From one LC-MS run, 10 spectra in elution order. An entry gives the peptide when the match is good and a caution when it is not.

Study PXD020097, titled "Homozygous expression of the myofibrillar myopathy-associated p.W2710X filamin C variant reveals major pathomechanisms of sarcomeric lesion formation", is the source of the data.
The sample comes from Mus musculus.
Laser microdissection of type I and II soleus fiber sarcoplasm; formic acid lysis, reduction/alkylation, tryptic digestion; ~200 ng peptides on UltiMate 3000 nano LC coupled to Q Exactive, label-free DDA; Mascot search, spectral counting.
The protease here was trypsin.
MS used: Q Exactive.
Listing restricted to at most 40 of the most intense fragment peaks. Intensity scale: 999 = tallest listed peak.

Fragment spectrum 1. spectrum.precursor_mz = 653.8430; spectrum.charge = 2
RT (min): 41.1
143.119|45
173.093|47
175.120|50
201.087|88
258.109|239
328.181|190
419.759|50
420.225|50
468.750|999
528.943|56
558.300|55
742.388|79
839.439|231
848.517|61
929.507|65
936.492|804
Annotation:
  468.750 y(10)²⁺
  936.492 y(10)
  258.109 b(3)
  839.439 y(9)
  328.181 y(7)²⁺
  201.087 b(2)
  742.388 y(8)
  558.300 y(6)
  175.120 y(1)
  420.225 y(9)²⁺
  173.093 a(2)
Candidate: AEGIPPSPPGAGTR (confident)
Calculated monoisotopic mass: 1305.6677 Da
Observed mass: 1305.671 Da

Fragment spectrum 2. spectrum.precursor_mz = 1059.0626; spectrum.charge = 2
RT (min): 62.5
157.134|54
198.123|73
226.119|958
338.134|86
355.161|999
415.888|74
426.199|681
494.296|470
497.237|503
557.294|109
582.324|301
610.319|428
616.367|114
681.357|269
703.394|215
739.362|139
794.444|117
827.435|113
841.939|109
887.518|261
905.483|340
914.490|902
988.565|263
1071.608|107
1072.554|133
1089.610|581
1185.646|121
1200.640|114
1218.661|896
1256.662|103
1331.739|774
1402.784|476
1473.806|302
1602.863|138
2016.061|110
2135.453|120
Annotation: no ion series assigned
Candidate: no peptide assigned
Observed mass: 2116.111 Da

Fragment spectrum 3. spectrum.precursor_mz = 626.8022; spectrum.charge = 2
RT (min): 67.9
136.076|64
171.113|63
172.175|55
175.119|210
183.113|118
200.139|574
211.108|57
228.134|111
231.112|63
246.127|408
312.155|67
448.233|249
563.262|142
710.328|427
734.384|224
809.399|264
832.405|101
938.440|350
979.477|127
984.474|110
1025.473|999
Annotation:
  1025.473 y(8)
  200.139 a(2)
  710.328 y(5)
  938.440 y(7)
  809.399 y(6)
  448.233 y(3)
  175.119 y(1)
  563.262 y(4)
  228.134 b(2)
  211.108 b(2)-NH3
Candidate: NLSEVFDC[Carbamidomethyl]IR (confident)
Calculated monoisotopic mass: 1251.5918 Da
Observed mass: 1251.590 Da

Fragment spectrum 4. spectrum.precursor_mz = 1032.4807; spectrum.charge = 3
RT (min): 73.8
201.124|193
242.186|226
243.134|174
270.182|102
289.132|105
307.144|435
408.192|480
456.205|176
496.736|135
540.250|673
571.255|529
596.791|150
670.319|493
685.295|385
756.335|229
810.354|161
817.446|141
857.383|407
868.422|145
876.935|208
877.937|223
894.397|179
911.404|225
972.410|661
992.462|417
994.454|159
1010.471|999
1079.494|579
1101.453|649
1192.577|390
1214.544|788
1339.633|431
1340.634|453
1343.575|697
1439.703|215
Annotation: no ion series assigned
Candidate: unassigned
Observed mass: 3094.420 Da

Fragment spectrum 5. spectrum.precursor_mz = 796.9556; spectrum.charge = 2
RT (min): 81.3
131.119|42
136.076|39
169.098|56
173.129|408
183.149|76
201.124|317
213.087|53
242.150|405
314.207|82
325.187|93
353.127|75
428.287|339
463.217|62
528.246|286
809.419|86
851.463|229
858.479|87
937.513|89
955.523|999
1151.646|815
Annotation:
  955.523 y(9)
  1151.646 y(11)
  173.129 a(2)
  242.150 int(LQ)
  428.287 y(4)
  201.124 b(2)
  528.246 int(PGPFE)
  325.187 int(QPV)
  937.513 y(9)-H2O
  858.479 y(8)
  314.207 b(3)
  169.098 int(PA)
Candidate: SLLQPVPGPFEPAIK (probable)
Calculated monoisotopic mass: 1591.8974 Da
Observed mass: 1591.897 Da

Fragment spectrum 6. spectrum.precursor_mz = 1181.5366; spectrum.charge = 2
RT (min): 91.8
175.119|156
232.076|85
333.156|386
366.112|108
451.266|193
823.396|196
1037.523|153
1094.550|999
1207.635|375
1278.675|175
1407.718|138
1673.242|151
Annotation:
  1094.550 y(9)
  333.156 b(3)
  1207.635 y(10)
  823.396 y(6)
  451.266 y(3)
  1278.675 y(11)
  175.119 y(1)
  1037.523 y(8)
  1407.718 y(12)
  232.076 int(AC[Carbamidomethyl])
Candidate: NAFAC[Carbamidomethyl]FDEEAIGTIQEDYLR (probable)
Calculated monoisotopic mass: 2361.0583 Da
Observed mass: 2361.059 Da

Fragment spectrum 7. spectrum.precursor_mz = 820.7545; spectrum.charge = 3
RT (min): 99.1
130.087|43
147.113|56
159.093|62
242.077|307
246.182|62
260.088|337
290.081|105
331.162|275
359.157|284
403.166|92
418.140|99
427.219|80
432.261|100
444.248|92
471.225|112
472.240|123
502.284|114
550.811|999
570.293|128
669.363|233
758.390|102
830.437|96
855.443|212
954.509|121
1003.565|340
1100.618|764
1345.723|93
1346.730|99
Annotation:
  550.811 y(9)²⁺
  1100.618 y(9)
  1003.565 y(8)
  260.088 b(3)
  242.077 b(3)-H2O
  359.157 b(4)
  331.162 a(4)
  669.363 int(PPFEVV)
  570.293 int(PPFEV)
  472.240 b(5)
  502.284 y(8)²⁺
  471.225 int(PPFE)
  290.081 int(C[Carbamidomethyl]E)
  758.390 int(PFEVVW)
  432.261 y(3)
  418.140 int(QC[Carbamidomethyl]E)
  1346.730 y(12) isotope
  1345.723 y(12)
  403.166 int(C[Carbamidomethyl]EI)
  444.248 a(5)
  246.182 y(2)
  159.093 imm W
  147.113 y(1)
  130.087 y(1)-NH3
Candidate: GSDVILQC[Carbamidomethyl]EISGTPPFEVVWVK (probable)
Calculated monoisotopic mass: 2459.2406 Da
Observed mass: 2459.242 Da

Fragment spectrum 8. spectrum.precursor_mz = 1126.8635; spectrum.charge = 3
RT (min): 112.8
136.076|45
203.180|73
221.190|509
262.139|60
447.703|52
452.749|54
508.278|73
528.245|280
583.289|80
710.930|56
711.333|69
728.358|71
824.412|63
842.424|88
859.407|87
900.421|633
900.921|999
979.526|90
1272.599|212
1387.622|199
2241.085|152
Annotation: no ion series assigned
Candidate: unidentified
Observed mass: 3377.569 Da

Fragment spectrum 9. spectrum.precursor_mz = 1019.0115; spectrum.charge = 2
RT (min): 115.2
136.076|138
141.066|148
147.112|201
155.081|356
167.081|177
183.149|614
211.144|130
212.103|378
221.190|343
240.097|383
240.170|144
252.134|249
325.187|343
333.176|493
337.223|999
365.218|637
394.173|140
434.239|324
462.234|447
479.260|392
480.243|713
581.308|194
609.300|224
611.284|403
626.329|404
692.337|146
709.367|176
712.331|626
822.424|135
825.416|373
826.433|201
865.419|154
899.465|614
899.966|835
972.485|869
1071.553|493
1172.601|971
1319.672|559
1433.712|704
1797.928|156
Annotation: no ion series assigned
Candidate: not identified
Observed mass: 2036.008 Da

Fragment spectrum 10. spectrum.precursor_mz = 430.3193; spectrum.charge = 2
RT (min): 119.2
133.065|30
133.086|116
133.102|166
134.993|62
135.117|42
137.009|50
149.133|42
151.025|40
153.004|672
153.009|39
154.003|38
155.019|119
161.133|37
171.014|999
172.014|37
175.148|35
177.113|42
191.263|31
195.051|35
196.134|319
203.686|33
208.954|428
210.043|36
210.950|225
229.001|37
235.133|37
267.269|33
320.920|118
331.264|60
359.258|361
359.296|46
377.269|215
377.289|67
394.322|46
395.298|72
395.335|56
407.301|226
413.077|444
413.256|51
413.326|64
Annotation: no ion series assigned
Candidate: none found
Observed mass: 858.624 Da